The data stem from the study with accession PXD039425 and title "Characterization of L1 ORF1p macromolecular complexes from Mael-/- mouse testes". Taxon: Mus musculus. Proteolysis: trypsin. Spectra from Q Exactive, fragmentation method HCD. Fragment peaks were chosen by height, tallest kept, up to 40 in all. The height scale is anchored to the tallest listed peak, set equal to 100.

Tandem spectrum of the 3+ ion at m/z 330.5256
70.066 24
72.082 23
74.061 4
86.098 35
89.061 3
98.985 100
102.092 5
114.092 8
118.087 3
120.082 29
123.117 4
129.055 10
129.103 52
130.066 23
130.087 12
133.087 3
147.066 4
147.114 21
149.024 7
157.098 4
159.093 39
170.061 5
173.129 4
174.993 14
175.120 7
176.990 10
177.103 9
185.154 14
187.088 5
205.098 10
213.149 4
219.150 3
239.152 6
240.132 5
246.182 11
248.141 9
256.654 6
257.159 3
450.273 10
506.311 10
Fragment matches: {"y1": 147.114, "y1(2+)": 74.061, "y2": 246.182, "y4": 450.273, "b2": 257.159, "y1-18": 129.103, "y1-17": 130.087, "b2-18": 239.152, "b2-17": 240.132, "imm(P)": 70.066, "imm(V)": 72.082, "imm(F)": 120.082, "imm(W)": 159.093}
Putative IDs:
1. KQPWGFVK (prob. 98%)
Modifications: none; Molecular formula: C49H72N12O10; Calculated mass: 988.5494 Da; Precursor error: +5.6 ppm; Explained intensity: 43%; Bonds covered: 4 of 7; Protein match: Protein Aster-B (Gramd1b, Q80TI0); Position in protein: 506-513; Taxon: Mus musculus; Neutral mass: 988.555 Da